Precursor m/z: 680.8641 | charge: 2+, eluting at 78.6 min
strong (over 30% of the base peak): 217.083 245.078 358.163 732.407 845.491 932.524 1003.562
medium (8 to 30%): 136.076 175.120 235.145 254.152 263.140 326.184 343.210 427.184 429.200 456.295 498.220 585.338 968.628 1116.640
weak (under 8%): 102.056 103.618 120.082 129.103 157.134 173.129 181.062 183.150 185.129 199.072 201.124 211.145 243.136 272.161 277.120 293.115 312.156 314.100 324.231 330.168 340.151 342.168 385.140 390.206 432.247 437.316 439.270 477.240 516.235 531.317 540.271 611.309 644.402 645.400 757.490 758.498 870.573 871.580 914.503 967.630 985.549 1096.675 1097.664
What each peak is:
- y1, 175.120
- y3, 343.210
- y4, 456.295
- y5, 585.338
- y6, 732.407
- y7, 845.491
- y8, 932.524
- y9, 1003.562
- y10, 1116.640
- b2, 245.078
- b3, 358.163
- b4, 429.200
- b5, 516.235
- y3-NH3, 326.184
- y4-NH3, 439.270
- y9-H2O, 985.549
- b3-H2O, 340.151
- b5-H2O, 498.220
- b6-H2O, 611.309
- a2, 217.083
- a3, 330.168
- int(LA-CO), 157.134
- int(SI-CO), 173.129
- int(LP-CO), 183.150
- int(LA), 185.129
- int(SI), 201.124
- int(LP), 211.145
- int(EL), 243.136
- int(LAS-H2O), 254.152
- int(LAS), 272.161
- int(FE), 277.120
- int(IFE), 390.206
- int(SIFE), 477.240
- immonium E, 102.056
- immonium F, 120.082
Possible peptides:
* DELASIFELPAR - confident, 99%
Modifications: none
Molecular formula: C61H97N15O20
Precursor error: +7.5 ppm
Share of listed intensity explained: 80%
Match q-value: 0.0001
Source protein: Alpha-ketoglutarate dehydrogenase subunit 4, mitochondrial (YMR31, P19955)
Residues: 92-103
Order taken from the database: D1-E2, P10-A11

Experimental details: In terms of species, the sample is from Saccharomyces cerevisiae. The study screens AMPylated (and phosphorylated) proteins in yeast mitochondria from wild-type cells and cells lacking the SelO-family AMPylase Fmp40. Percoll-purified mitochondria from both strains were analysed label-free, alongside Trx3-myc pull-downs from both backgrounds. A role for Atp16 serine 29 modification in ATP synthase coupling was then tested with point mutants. Experimental condition: material: mitochondria; genotype: fmp40 deletion; method: Orbitrap Exploris 480, DDA positive mode. Digestion: trypsin. Precursor fragmentation: HCD.